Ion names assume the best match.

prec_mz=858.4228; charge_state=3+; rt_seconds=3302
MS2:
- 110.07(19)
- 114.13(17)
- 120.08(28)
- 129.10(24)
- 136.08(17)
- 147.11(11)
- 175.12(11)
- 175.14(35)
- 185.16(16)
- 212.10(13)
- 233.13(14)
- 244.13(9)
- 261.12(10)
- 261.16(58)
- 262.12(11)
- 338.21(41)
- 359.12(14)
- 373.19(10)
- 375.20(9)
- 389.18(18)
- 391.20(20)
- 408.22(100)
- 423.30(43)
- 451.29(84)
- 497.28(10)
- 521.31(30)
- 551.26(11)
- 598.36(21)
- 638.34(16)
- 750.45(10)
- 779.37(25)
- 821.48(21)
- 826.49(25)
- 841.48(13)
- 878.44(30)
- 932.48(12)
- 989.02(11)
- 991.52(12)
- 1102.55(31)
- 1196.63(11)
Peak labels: {"immonium F": 120.08, "y7": 821.48, "immonium Y": 136.08, "b3": 359.12, "y1": 175.12, "y6": 750.45}
Candidate sequences:
1. (+27.99)-SENLGQGDKPDYFSSVATVVYLR: 35%
Measured neutral mass: 2572.247 Da

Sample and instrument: Derived from Homo sapiens. RNA pull-down with biotinylated probes on streptavidin agarose from J-Lat 10.6 lysates; SDS-PAGE with silver staining; gel bands excised and digested in-gel; LC-MS/MS on an Orbitrap Fusion Lumos. The sample: strain: J-Lat 10.6 (latently HIV-1-infected Jurkat); material: cell lysate; extract: RNA pull-down eluate. The sample was digested using trypsin. Mass spectrometer: Orbitrap Fusion Lumos. Fragmentation method: HCD.